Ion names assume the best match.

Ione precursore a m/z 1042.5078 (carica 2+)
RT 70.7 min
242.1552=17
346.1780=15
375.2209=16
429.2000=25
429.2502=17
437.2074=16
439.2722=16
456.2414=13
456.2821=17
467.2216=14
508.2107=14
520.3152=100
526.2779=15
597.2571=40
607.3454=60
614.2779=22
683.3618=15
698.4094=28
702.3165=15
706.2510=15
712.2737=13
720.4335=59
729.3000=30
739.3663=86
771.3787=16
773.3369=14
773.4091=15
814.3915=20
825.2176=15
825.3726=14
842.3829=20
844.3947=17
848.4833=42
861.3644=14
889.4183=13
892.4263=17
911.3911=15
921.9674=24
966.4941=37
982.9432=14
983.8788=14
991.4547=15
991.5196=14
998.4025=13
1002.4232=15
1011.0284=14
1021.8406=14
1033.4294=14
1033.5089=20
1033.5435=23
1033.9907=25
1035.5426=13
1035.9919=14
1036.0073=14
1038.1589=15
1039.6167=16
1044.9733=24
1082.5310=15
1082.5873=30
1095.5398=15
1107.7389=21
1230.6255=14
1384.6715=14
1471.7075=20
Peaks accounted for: y4+ (520.3152), y5+ (607.3454), y6+ (720.4335), y7+ (848.4833), b6-NH3+ (597.2571), y9+ (1082.5873), b7+ (729.3000), b4+ (429.2000), parent-NH3++ (1033.9907), b6+ (614.2779), b8+ (842.3829), parent-H2O++ (1033.5089), a8+ (814.3915), y13++ (771.3787), b9+ (1002.4232), b8-NH3+ (825.3726), b7-NH3+ (712.2737)
Proposed peptide: LEGENADLC[+57.0215]YAQLSPYLK
Confidence in the match: firm
Also possible: nothing close
Elemental formula: C92H142N22O31S; Precursor mass error: +3.8 ppm; Cleavages seen: 10 of 17; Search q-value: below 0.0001

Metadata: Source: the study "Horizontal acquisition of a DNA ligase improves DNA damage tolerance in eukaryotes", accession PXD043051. The material is from Adineta vaga. For digestion, trypsin was used. The mass spectrometer was timsTOF Pro.